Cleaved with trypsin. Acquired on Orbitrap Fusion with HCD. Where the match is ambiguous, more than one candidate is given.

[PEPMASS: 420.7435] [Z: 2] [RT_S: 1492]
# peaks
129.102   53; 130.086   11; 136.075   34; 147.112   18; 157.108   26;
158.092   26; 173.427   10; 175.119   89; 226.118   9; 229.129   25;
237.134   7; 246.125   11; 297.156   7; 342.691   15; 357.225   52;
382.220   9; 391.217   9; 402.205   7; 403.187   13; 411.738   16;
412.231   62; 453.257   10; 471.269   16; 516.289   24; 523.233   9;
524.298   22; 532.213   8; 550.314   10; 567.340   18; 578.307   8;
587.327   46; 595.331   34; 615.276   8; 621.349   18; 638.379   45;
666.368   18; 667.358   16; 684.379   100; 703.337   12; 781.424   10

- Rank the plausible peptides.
  RPAGAAAAR
Confidence in the match: almost certain, 99%

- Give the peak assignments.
  y1-H2O (157.108), y1-NH3 (158.092), y1 (175.119), internal PAG (226.118), y2-NH3 (229.129), b2-NH3 (237.134), internal PAGA (297.156), y8++ (342.691), b4 (382.220), parent-H2O++ (411.738), parent-NH3++ (412.231), b5 (453.257), y6 (516.289), b6 (524.298), a7 (567.340), b7-NH3 (578.307), y7 (587.327), b7 (595.331), b8 (666.368), y8-NH3 (667.358), y8 (684.379)